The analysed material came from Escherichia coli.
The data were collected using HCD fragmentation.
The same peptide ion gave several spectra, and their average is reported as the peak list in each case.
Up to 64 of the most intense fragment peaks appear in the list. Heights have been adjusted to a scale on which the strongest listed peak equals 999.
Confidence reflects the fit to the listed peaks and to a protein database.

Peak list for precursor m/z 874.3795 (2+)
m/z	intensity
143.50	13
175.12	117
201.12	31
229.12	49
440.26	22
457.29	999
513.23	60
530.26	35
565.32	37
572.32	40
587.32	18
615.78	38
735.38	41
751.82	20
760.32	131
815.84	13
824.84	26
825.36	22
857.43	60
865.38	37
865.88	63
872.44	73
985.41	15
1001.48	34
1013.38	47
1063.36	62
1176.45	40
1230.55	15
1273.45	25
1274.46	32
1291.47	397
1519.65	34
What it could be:
#1 VESSDNDEHYDPGKR, probability 0.99
Molecular formula: C71H106N22O30 | Organism: Escherichia coli | Order not fixed by the main ion series: S3-D5, N6-D7, P12-K14
Marked peaks: 175.12 (y1); 457.29 (y4); 572.32 (y5); 735.38 (y6); 872.44 (y7); 1001.48 (y8); 1230.55 (y10); 615.78 (y10²⁺); 1519.65 (y13); 760.32 (y13²⁺); 824.84 (y14²⁺); 229.12 (b2); 1013.38 (b9); 1176.45 (b10); 1291.47 (b11); 440.26 (y4-NH3); 751.82 (y13-NH3²⁺); 815.84 (y14-H2O²⁺); 1273.45 (b11-H2O); 1274.46 (b11-NH3); 201.12 (a2); 865.38 (precursor-H2O²⁺); 865.88 (precursor-NH3²⁺); 825.36 (y14²⁺+i)